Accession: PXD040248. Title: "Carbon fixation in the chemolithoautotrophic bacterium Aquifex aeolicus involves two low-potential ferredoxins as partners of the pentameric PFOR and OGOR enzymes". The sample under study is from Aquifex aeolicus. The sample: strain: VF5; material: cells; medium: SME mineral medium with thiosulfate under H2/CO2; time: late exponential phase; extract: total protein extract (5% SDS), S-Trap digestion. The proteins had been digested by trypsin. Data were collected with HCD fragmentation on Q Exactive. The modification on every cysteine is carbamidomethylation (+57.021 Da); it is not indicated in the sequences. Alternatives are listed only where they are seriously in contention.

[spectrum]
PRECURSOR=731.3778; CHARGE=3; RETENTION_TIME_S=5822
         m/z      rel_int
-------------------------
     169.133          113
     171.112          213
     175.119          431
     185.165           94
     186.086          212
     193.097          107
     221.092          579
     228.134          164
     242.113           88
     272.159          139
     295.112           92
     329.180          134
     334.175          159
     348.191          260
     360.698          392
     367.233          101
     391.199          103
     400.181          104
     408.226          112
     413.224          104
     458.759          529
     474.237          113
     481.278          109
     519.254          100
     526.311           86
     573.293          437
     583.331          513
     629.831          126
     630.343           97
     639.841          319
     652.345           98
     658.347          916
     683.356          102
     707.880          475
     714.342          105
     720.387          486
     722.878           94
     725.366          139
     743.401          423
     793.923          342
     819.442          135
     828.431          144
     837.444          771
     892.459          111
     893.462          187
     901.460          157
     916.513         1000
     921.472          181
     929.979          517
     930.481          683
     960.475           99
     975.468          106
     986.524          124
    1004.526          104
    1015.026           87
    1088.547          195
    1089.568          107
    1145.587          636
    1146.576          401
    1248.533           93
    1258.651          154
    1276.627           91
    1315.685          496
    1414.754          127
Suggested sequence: YGLGQSTAVGIGGDPVHGLTHR (almost certain)
Modifications: none | Formula: C95H150N30O30 | Monoisotopic mass: 2191.1134 Da | Mass error: -0.8 ppm | Matched intensity: 80% | Bonds covered: 18 of 21 | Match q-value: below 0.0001 | From protein: Succinate--CoA ligase [ADP-forming] subunit alpha (sucD, O67547) | Residues: 170-191 | Measured neutral mass: 2191.112 Da | Residues the ladder does not order: G13-D14, P15-V16, T20-H21
Fragment assignments: y1 +R = 175.119, y3 +TH = 413.224, y4 +L = 526.311, y5 +G = 583.331, y6 +H = 720.387, y6(2+) = 360.698, y8 +PV = 916.513, y8(2+) = 458.759, y10 +GD = 1088.547, y11 +G = 1145.587, y11(2+) = 573.293, y12 +I = 1258.651, y12(2+) = 629.831, y13 +G = 1315.685, y13(2+) = 658.347, y14 +V = 1414.754, y14(2+) = 707.880, y15(2+) +A = 743.401, y16(2+) +T = 793.923, y17(2+) +S = 837.444, y18(2+) +Q = 901.460, y19(2+) +G = 929.979, y20(2+) +L = 986.524, y21(2+) +G = 1015.026, b2 +YG = 221.092, b3 +L = 334.175, b4 +G = 391.199, b5 +Q = 519.254, b14 = 1276.627, y17-H2O(2+) = 828.431, y18-H2O(2+) = 892.459, y19-NH3(2+) = 921.472, a2 = 193.097, prec-H2O(3+) = 725.366, internal GL = 171.112, internal GQ = 186.086, internal GLG = 228.134, internal TAV = 272.159, internal TAVG = 329.180, y19(2+)+i = 930.481